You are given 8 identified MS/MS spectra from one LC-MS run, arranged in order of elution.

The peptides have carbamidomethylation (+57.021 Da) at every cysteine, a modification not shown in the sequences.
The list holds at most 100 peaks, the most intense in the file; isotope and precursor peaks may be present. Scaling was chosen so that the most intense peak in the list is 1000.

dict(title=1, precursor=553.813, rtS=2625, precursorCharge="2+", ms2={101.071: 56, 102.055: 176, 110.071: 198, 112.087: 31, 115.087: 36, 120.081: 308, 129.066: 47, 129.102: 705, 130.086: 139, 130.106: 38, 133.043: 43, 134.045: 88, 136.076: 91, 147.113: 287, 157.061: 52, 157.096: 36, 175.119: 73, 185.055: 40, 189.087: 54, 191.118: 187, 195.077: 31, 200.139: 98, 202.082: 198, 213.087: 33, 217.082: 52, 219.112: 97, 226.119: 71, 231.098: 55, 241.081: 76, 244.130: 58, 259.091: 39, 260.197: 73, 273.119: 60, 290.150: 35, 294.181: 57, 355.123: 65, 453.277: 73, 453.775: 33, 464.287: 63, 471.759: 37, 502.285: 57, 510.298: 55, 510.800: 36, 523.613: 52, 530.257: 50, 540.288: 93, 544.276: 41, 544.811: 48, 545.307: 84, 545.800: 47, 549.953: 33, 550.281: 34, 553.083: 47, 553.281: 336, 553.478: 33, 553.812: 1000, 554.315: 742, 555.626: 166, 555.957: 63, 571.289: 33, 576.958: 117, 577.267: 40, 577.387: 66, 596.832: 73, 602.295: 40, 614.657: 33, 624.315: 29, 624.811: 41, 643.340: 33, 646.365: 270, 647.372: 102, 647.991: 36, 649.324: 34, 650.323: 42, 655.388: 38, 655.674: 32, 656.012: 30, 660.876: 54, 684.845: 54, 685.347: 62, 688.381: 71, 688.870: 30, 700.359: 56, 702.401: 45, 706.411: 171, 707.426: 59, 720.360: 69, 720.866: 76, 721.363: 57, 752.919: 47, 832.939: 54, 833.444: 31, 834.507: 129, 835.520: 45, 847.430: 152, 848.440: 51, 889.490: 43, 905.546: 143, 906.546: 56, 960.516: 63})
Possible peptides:
1. SNAKEIGFIK (prob. 0.99)
Formula: C50H83N13O15
Calculated monoisotopic mass: 1105.6132 Da
Share of listed intensity explained: 52%
Bonds covered: 9 of 9
Order not shown by the fragments: none
Annotated peaks:
102.055: Imm-E
120.081: Imm-F
129.102: y1-18
130.086: y1-17
130.106: y1-18 iso1
147.113: y1
185.055: b2-17
202.082: b2
260.197: y2
273.119: b3
453.277: y8^2
453.775: y8^2 iso1
464.287: y4
471.759: b9-18^2
510.298: y9^2
510.800: y9^2 iso1
530.257: b5
544.811: prec-18^2
553.812: prec^2
554.315: prec^2 iso1
643.340: b6
700.359: b7
706.411: y6
834.507: y7
847.430: b8
848.440: b8 iso1
905.546: y8
906.546: y8 iso1
960.516: b9

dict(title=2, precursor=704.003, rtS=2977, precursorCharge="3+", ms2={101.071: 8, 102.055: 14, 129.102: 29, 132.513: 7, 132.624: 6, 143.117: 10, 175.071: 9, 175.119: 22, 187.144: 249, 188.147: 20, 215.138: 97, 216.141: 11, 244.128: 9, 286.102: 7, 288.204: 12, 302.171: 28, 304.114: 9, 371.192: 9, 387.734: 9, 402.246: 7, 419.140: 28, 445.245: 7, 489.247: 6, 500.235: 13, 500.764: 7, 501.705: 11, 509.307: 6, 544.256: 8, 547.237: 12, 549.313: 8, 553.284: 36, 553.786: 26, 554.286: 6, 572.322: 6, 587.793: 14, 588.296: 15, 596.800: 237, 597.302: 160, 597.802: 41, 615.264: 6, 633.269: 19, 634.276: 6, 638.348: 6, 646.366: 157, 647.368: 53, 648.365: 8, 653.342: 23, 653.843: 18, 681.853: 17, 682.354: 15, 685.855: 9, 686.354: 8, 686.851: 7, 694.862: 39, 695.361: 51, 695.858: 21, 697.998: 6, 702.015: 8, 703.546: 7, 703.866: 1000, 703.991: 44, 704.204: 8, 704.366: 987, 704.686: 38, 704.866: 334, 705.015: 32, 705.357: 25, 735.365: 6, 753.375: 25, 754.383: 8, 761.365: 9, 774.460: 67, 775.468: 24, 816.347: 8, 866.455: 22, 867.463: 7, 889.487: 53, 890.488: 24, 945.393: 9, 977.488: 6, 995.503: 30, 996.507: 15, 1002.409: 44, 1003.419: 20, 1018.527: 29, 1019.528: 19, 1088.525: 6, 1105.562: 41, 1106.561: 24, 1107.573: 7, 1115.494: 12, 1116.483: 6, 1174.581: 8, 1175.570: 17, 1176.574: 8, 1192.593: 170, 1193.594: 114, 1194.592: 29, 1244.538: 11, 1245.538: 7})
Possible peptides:
1. SGGERAEEEGIEIDESKFK (prob. 0.90)
Formula: C88H140N24O36
Calculated monoisotopic mass: 2108.9862 Da
Share of listed intensity explained: 6%
Bonds covered: 8 of 18
Order not shown by the fragments: S1-E8, S16-K19
Annotated peaks:
102.055: Imm-E
129.102: y1-18
489.247: y8-18^2
501.705: b10^2
509.307: y4
638.348: y5
697.998: prec-18^3
735.365: y6-18
753.375: y6
754.383: y6 iso1
816.347: b8
866.455: y7
867.463: y7 iso1
945.393: b9
977.488: y8-18
995.503: y8
996.507: y8 iso1
1002.409: b10
1003.419: b10 iso1
1115.494: b11
1244.538: b12
1245.538: b12 iso1
Further peaks fit a co-eluting peptide: TISSEDKPFNLR, charge 2, m/z 703.87; its peaks: y1 175.119, b2 215.138, y2 288.204, b3 302.171, y3 402.246, y4 549.313, b6 633.269, y5 646.366, b7 761.365, y6 774.460, y7 889.487, y8 1018.527, y9 1105.562, y10 1192.593

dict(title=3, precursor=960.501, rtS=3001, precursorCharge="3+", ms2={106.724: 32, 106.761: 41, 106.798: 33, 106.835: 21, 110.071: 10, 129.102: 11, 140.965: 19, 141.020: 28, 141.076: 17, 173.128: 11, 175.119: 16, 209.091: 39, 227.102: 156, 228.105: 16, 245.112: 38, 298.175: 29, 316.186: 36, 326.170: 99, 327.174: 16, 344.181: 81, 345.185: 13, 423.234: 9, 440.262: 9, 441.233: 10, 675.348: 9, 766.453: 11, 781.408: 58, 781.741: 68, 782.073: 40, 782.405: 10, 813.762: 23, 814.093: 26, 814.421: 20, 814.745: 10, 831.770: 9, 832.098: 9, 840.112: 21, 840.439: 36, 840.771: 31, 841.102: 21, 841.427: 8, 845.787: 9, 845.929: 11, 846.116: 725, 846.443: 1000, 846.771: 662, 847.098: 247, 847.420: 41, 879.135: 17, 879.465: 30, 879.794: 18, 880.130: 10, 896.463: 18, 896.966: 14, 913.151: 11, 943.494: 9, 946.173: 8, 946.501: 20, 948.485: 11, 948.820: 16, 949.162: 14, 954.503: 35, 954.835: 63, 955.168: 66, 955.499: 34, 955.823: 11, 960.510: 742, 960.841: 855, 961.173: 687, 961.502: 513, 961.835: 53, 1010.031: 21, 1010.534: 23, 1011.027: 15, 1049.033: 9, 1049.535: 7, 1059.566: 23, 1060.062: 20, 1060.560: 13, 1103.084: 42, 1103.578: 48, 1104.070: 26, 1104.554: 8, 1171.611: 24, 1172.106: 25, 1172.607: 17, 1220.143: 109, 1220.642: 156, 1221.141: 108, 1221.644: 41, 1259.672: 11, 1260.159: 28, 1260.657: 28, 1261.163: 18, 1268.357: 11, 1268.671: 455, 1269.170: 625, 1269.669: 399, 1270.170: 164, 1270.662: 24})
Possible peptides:
1. [+42.0106]-TTVPPHSVQVHTTTHRYEAGVVPPAR (prob. 0.90)
Formula: C127H199N39O38
Calculated monoisotopic mass: 2878.4838 Da
Share of listed intensity explained: 42%
Bonds covered: 11 of 25
Order not shown by the fragments: T1-T2, Q9-V10, H11-E18, A19-V22, P23-A25
Annotated peaks:
110.071: Imm-H
175.119: y1
227.102: b2-18
228.105: b2-18 iso1
245.112: b2
298.175: internal TVP
316.186: a3
326.170: b3-18
327.174: b3-18 iso1
344.181: b3
345.185: b3 iso1
423.234: y4-17
440.262: y4
441.233: b4
675.348: b6
766.453: y8
846.116: y23^3
879.135: y24^3
879.465: y24^3 iso1
879.794: y24^3 iso2
880.130: y24^3 iso3
896.463: y16^2
896.966: y16^2 iso1
954.503: prec-18^3
954.835: prec-18^3 iso1
955.168: prec-18^3 iso2
955.499: prec-18^3 iso3
1010.031: y18^2
1010.534: y18^2 iso1
1011.027: y18^2 iso2
1049.033: b18-17^2
1049.535: b18-17^2 iso1
1059.566: y19^2
1060.062: y19^2 iso1
1060.560: y19^2 iso2
1103.084: y20^2
1103.578: y20^2 iso1
1104.070: y20^2 iso2
1171.611: y21^2
1172.106: y21^2 iso1
1172.607: y21^2 iso2
1220.143: y22^2
1220.642: y22^2 iso1
1221.141: y22^2 iso2
1221.644: y22^2 iso3
1259.672: y23-18^2
1260.159: b23-18^2
1260.657: b23-18^2 iso1
1261.163: b23-18^2 iso2
1268.671: y23^2
1269.170: y23^2 iso1
1269.669: y23^2 iso2
1270.170: y23^2 iso3

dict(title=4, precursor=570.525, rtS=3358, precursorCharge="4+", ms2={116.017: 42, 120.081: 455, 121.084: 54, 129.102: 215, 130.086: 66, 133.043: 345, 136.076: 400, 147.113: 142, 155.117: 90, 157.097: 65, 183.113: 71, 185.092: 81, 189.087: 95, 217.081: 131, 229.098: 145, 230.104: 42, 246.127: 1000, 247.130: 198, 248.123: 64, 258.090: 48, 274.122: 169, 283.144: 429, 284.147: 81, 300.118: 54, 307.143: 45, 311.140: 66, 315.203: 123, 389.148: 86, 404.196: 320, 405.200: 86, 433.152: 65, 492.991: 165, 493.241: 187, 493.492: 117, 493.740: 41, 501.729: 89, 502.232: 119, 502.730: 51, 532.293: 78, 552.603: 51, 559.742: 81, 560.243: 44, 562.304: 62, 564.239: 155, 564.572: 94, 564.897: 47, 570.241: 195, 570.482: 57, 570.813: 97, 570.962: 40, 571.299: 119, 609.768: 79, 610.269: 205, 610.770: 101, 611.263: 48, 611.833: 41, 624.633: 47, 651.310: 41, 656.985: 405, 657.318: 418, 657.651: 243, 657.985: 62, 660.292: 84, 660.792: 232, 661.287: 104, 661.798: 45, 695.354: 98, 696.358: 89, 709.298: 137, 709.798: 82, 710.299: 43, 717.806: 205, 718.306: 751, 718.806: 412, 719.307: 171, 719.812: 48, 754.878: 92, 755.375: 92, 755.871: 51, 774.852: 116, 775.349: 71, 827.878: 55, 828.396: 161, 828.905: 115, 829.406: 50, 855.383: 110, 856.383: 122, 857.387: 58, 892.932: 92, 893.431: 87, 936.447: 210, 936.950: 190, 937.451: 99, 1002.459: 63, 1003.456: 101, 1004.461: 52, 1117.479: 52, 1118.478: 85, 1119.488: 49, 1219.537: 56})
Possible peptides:
1. FYPSEFGNDVDRTHAVEPAK (prob. 0.99)
Formula: C102H147N27O33
Calculated monoisotopic mass: 2278.0655 Da
Share of listed intensity explained: 35%
Bonds covered: 9 of 19
Order not shown by the fragments: F1-Y2, G7-D9, D11-E17, P18-A19
Annotated peaks:
120.081: Imm-F
121.084: Imm-F iso1
129.102: y1-18
130.086: y1-17
136.076: Imm-Y
147.113: y1
283.144: a2
284.147: a2 iso1
311.140: b2
315.203: y3
492.991: y18^4
493.241: y18^4 iso1
493.492: y18^4 iso2
493.740: y18^4 iso3
552.603: y15^3
562.304: y10^2
611.833: y11^2
624.633: y17^3
656.985: y18^3
657.318: y18^3 iso1
657.651: y18^3 iso2
657.985: y18^3 iso3
754.878: y14^2
755.375: y14^2 iso1
755.871: y14^2 iso2
892.932: y16^2
893.431: y16^2 iso1
936.447: y17^2
936.950: y17^2 iso1
937.451: y17^2 iso2
Further peaks fit a co-eluting peptide: CLDTTDFCYKPCK, charge 3, m/z 569.91; its peaks: b2 274.122, y2 307.143, b3 389.148, y3 404.196, y4 532.293, y5 695.354, y6 855.383, y7 1002.459, y8 1117.479

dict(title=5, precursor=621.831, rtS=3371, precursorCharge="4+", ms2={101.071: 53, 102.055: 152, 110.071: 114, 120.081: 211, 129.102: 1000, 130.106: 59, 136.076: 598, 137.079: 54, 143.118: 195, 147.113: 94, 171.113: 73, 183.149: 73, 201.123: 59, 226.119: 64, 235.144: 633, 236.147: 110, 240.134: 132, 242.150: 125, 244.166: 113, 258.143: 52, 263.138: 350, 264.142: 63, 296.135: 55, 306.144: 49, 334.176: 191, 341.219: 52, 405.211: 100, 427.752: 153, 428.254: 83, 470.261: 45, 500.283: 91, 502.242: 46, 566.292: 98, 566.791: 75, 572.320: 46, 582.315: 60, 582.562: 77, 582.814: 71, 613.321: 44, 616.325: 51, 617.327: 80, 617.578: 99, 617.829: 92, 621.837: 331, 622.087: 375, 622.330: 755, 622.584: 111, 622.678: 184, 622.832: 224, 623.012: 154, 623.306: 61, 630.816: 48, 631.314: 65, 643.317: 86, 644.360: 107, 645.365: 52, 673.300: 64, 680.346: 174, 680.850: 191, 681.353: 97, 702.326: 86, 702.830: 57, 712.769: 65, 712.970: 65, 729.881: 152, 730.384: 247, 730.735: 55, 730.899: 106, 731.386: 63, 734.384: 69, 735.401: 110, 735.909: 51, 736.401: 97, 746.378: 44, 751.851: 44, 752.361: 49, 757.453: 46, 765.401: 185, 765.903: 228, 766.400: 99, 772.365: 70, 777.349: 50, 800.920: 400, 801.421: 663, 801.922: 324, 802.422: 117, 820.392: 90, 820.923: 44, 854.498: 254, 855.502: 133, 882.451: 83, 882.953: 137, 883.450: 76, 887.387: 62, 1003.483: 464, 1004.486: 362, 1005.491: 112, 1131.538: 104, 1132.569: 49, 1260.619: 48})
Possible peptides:
1. TGHTEFVDKTSEAVKPISLEAPK (prob. 0.99)
Formula: C110H178N28O37
Calculated monoisotopic mass: 2483.2908 Da
Share of listed intensity explained: 25%
Bonds covered: 12 of 22
Order not shown by the fragments: T1-G2, T4-F6, K9-A13, S18-A21
Annotated peaks:
102.055: Imm-E
110.071: Imm-H
120.081: Imm-F
129.102: y1-18
130.106: y1-18 iso1
147.113: y1
244.166: y2
296.135: b3
427.752: y8^2
428.254: y8^2 iso1
582.315: y21^4
582.562: y21^4 iso1
582.814: y21^4 iso2
617.327: prec-18^4
617.578: prec-17^4
617.829: prec-17^4 iso1
644.360: y6
645.365: y6 iso1
673.300: b6
702.326: b13^2
702.830: b13^2 iso1
730.384: y20^3
751.851: b14^2
757.453: y7
772.365: b7
854.498: y8
855.502: y8 iso1
887.387: b8
Further peaks fit a co-eluting peptide: VYAAVVEKPGDSFPNAAK, charge 3, m/z 621.66; its peaks: b2 263.138, b3 334.176, b4 405.211, y5 500.283, y7 734.384, y10 1003.483, y12 1260.619

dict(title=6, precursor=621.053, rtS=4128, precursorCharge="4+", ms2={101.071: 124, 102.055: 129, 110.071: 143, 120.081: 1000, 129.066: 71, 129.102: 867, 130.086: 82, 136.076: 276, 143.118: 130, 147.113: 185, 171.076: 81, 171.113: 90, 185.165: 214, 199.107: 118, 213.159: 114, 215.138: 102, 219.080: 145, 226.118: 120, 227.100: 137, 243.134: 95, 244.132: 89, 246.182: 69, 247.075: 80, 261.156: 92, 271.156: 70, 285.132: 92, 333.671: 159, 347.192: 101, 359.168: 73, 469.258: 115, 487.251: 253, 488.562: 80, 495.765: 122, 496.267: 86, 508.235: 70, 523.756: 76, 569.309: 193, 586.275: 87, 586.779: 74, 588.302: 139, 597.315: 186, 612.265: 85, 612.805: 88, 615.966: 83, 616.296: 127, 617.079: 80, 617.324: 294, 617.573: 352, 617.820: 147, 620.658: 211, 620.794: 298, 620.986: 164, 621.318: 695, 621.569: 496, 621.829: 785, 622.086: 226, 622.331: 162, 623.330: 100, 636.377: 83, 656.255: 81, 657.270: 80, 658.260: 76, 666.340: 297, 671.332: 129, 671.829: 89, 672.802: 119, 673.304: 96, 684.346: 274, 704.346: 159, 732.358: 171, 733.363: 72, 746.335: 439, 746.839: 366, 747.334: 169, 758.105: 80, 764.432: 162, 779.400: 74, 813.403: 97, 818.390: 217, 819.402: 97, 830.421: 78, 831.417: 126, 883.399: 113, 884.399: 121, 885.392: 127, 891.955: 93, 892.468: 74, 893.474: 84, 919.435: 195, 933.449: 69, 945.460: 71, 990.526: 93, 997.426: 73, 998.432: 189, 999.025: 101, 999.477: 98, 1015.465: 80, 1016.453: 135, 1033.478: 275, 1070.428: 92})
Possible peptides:
1. DMLDRHFKGEDFPEQNYIVK (prob. 0.90)
Formula: C111H165N29O34S
Calculated monoisotopic mass: 2480.1794 Da
Share of listed intensity explained: 31%
Bonds covered: 8 of 19
Order not shown by the fragments: D1-M2, L3-D11, N16-I18
Annotated peaks:
101.071: Imm-Q
102.055: Imm-E
110.071: Imm-H
120.081: Imm-F
129.102: y1-18
130.086: y1-17
136.076: Imm-Y
147.113: y1
219.080: a2
246.182: y2
247.075: b2
487.251: y8-17^2
495.765: y8^2
496.267: y8^2 iso1
569.309: y9^2
636.377: y5
672.802: b11^2
673.304: b11^2 iso1
746.335: b12^2
746.839: b12^2 iso1
764.432: y6
893.474: y7
990.526: y8
Further peaks fit a co-eluting peptide: HFLAQSFNTNEDIAEK, charge 3, m/z 621.96; its peaks: y3 347.192, b4 469.258, b5 597.315, b6 684.346, y6 704.346, y7 818.390, b7 831.417, y8 919.435, b8 945.460, y9 1033.478

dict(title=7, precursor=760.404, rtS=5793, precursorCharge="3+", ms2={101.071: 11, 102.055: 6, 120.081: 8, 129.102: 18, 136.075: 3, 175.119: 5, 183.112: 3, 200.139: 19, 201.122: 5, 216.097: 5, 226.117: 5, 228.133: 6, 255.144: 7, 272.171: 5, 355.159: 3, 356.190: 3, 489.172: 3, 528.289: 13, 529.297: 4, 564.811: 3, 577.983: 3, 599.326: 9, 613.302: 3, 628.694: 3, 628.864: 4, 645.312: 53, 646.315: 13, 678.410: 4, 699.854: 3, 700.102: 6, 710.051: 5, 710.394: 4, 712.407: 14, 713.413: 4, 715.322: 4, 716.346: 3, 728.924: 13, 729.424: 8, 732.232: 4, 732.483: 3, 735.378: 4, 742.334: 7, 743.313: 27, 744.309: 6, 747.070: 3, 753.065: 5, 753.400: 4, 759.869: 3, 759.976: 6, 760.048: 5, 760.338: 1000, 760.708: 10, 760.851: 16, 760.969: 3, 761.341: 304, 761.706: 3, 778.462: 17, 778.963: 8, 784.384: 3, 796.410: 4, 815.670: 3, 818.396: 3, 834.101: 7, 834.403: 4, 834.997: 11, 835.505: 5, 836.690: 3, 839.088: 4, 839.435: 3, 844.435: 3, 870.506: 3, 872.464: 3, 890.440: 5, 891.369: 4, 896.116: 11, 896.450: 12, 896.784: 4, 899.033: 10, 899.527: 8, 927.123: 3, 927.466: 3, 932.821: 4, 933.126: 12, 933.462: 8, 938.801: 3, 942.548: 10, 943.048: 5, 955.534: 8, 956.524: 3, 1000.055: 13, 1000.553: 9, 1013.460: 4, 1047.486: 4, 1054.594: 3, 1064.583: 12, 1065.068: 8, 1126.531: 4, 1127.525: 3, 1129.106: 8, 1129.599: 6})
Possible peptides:
1. TNVNPSEVGDIVVGSVLAPGAQR (prob. 0.90)
Formula: C97H163N29O34
Calculated monoisotopic mass: 2278.1917 Da
Share of listed intensity explained: 5%
Bonds covered: 11 of 22
Order not shown by the fragments: T1-N2, V3-S6, V8-D10, G14-V16, P19-Q22
Annotated peaks:
101.071: Imm-Q
102.055: Imm-E
175.119: y1
216.097: b2
528.289: y5
529.297: y5 iso1
599.326: y6
613.302: b6
712.407: y7
713.413: y7 iso1
742.334: b7
955.534: y10
1013.460: b10
1054.594: y11
1126.531: b11
1127.525: b11 iso1

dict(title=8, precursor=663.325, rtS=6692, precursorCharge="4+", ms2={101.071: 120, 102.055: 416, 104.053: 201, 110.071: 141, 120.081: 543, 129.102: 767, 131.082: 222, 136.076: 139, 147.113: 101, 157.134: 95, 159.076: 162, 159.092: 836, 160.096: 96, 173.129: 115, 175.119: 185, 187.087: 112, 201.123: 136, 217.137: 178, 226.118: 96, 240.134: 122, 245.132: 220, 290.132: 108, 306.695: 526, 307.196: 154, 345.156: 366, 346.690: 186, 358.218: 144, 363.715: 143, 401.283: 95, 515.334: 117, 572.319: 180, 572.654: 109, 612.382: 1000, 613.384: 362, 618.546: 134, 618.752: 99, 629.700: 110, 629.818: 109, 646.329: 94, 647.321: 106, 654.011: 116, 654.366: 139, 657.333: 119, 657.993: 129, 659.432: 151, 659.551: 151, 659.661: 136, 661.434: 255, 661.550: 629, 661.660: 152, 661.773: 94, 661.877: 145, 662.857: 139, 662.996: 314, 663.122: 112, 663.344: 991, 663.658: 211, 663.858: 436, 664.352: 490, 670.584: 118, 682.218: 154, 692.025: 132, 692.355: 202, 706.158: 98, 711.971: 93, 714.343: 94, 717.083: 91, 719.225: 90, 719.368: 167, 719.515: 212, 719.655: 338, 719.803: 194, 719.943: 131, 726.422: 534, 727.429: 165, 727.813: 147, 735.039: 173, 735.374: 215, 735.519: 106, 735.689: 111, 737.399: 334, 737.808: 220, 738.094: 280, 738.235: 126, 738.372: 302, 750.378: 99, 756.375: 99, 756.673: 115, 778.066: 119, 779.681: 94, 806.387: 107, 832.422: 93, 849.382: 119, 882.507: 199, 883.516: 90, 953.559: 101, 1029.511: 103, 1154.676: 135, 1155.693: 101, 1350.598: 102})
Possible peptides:
1. SAWMTDEEFAREMLAGVNPNLIR (prob. 0.99)
Formula: C115H180N32O36S2
Calculated monoisotopic mass: 2649.2679 Da
Share of listed intensity explained: 34%
Bonds covered: 10 of 22
Order not shown by the fragments: S1-A2, M4-T5, D6-L14, G16-V17
Annotated peaks:
102.055: Imm-E
104.053: Imm-M
120.081: Imm-F
131.082: a2
159.076: b2
159.092: Imm-W
160.096: Imm-W iso1
175.119: y1
306.695: y5^2
307.196: y5^2 iso1
345.156: b3
363.715: y6^2
401.283: y3
515.334: y4
612.382: y5
613.384: y5 iso1
692.025: y18^3
692.355: y18^3 iso1
726.422: y6
727.429: y6 iso1
849.382: b14^2
882.507: y8
883.516: y8 iso1
953.559: y9

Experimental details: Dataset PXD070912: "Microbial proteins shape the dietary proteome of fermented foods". The proteins were cleaved with trypsin. Fragmentation by HCD; spectra measured on Orbitrap Exploris 480.